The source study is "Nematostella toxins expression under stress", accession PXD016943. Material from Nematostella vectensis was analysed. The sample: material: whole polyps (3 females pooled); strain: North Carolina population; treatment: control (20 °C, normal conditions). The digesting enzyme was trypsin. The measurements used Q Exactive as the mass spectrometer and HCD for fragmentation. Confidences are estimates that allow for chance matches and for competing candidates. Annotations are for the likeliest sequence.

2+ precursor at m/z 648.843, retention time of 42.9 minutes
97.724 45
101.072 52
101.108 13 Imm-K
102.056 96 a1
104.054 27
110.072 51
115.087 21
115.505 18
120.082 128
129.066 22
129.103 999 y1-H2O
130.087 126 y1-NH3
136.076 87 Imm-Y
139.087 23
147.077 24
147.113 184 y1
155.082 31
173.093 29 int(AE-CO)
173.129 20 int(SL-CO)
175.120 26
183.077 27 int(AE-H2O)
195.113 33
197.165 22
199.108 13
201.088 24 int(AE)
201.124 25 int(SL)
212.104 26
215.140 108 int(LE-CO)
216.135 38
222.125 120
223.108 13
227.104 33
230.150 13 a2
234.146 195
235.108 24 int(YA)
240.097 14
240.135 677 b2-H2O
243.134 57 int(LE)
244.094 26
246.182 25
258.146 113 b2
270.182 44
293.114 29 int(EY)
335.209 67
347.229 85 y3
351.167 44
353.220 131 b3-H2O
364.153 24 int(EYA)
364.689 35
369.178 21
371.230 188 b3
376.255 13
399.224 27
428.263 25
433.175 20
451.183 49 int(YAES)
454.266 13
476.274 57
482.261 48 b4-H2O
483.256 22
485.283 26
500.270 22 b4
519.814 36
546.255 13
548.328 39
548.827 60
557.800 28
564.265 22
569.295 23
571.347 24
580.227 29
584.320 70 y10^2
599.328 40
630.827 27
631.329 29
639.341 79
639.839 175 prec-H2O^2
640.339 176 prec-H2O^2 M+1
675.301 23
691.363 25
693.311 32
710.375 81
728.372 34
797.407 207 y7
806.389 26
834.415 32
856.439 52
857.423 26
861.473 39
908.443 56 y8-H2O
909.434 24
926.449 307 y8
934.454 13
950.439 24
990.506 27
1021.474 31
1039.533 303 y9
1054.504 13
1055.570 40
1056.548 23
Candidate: EKLEYAESSLK
Confidence: 50%
Runners-up: EKLYEAESSLK, 25%
These differ by one swap of neighbours.